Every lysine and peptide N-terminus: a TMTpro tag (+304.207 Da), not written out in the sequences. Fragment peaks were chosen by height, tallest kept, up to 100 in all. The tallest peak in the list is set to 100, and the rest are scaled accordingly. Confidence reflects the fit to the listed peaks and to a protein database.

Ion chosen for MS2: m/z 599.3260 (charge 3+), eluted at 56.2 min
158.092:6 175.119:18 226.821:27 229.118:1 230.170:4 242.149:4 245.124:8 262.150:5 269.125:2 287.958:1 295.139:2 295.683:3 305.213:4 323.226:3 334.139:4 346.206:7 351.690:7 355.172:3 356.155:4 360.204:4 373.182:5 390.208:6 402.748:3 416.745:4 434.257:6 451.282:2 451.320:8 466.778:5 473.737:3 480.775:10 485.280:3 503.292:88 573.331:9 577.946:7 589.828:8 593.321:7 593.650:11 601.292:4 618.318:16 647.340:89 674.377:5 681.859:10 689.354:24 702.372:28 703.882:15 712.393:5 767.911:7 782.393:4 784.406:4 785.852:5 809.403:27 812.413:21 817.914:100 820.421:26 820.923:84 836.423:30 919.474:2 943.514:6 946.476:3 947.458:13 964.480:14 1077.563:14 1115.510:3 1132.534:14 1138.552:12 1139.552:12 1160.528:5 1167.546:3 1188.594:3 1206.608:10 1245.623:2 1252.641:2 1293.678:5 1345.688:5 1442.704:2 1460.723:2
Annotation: y1-NH3 (158.092), y1 (175.119), DL internal (229.118), LQ internal (242.149), y2-NH3 (245.124), y2 (262.150), b2^2+ (295.683), whole tag (305.213), FAD internal (334.139), b3-NH3^2+ (351.690), b3^2+ (360.204), y3-NH3 (373.182), y3 (390.208), b4^2+ (416.745), b1 (434.257), y8-H2O^2+ (473.737), b5^2+ (480.775), y4-H2O (485.280), y4 (503.292), b2-NH3 (573.331), b7^2+ (589.828), prec-H2O^3+ (593.321), prec-NH3^3+ (593.650), y5-NH3 (601.292), y5 (618.318), b8^2+ (647.340), y11^2+ (681.859), y6 (689.354), b3-NH3 (702.372), b9^2+ (703.882), b10^2+ (767.911), y7 (836.423), b5-NH3 (943.514), y8-H2O (946.476), y8-NH3 (947.458), y8 (964.480), y9 (1077.563), y10-H2O (1188.594), y10 (1206.608), b8 (1293.678), y11-NH3 (1345.688)
Assignment: ERELQFADLQSR
Reliability: 99%
Other possibilities: none close
Formula: C71[13C]7H127N21[15N]2O25; Precursor mass error: +0.7 ppm; Cleavages seen: 11 of 11; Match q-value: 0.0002; Precursor neutral mass: 1794.956 Da; Order not shown by the fragments: none

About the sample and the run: The digestion used trypsin. The peptides were measured on Orbitrap Fusion Lumos.